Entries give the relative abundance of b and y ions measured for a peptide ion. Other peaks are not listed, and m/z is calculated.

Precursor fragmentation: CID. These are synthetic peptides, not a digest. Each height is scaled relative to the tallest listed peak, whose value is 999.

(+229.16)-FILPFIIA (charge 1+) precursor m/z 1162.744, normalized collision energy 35
603.407|999 (b3)
490.323|460 (b2)
960.612|380 (b6)
847.528|220 (b5)
377.239|190 (b1)
1073.696|160 (b7)
463.292|50 (y4)
560.344|50 (y5)
673.428|20 (y6)
700.460|20 (b4)

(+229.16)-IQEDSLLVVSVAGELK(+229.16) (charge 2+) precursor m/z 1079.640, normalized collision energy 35
932.561|999 (y7)
1028.583|999 (b7)
1031.630|874 (y8)
715.382|749 (b4)
1127.651|749 (b8)
1226.719|749 (b9)
915.498|624 (b6)
746.461|500 (y5)
1130.698|500 (y9)
1443.898|500 (y12)
376.276|375 (y1)
489.360|375 (y2)
675.424|375 (y4)
1243.782|375 (y10)
600.355|250 (b3)
802.414|250 (b5)
845.529|250 (y6)
1313.751|250 (b10)
1483.857|250 (b12)
1558.925|250 (y13)
618.402|125 (y3)
1356.866|125 (y11)
1783.005|125 (b15)

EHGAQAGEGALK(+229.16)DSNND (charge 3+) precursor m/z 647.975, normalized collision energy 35
689.867|999 (b12^2+)
847.918|353 (b15^2+)
747.381|338 (b13^2+)
553.288|279 (y8^2+)
564.190|235 (y5)
594.263|206 (b6)
517.769|176 (y7^2+)
908.386|162 (b10)
790.897|147 (b14^2+)
581.799|132 (y9^2+)
921.448|132 (y6)
248.088|103 (y2)
780.327|103 (b8)
904.940|103 (b16^2+)
511.239|88 (b11^2+)
523.226|88 (b5)
710.349|88 (y12^2+)
838.408|88 (y15^2+)
454.696|73 (b10^2+)
1034.532|73 (y7)
774.379|59 (y13^2+)
326.146|29 (b7^2+)
362.131|29 (y3)
390.667|29 (b8^2+)
674.831|29 (y11^2+)
837.349|29 (b9)
449.163|15 (y4)
809.897|15 (y14^2+)
906.937|15 (y16^2+)

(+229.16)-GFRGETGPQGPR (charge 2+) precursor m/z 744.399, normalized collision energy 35
712.374|999 (y7)
776.425|134 (b5)
898.438|103 (y9)
657.344|93 (b11^2+)
608.817|72 (b10^2+)
611.326|72 (y6)
1313.680|72 (b11)
590.361|51 (b3)
1159.606|51 (b9)
516.277|41 (b8^2+)
554.305|41 (y5)
580.307|41 (b9^2+)
647.383|41 (b4)
1216.627|41 (b10)
527.773|31 (y10^2+)
934.494|31 (b7)
287.192|21 (b1)
329.193|21 (y3)
272.172|10 (y2)
434.260|10 (b2)
439.240|10 (b6^2+)
601.307|10 (y11^2+)
841.416|10 (y8)

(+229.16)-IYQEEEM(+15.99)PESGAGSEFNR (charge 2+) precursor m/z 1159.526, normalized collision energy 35
1021.504|999 (b6)
924.417|689 (y9)
1150.512|659 (y11)
892.461|509 (b5)
763.419|420 (b4)
634.376|280 (b3)
1394.635|260 (b9)
1297.548|250 (y12)
1975.797|230 (y17)
837.385|220 (y8)
709.326|210 (y6)
1168.539|210 (b7)
506.318|200 (b2)
1426.590|200 (y13)
1555.633|190 (y14)
436.230|160 (y3)
780.363|130 (y7)
1684.676|130 (y15)
1609.725|110 (b12)
343.254|90 (b1)
1812.734|90 (y16)
1481.667|80 (b10)
1882.821|80 (b15)
652.305|70 (y5)
1538.688|70 (b11)
1666.747|70 (b13)
1053.460|50 (y10)
565.273|40 (y4)
1753.779|30 (b14)
1265.592|20 (b8)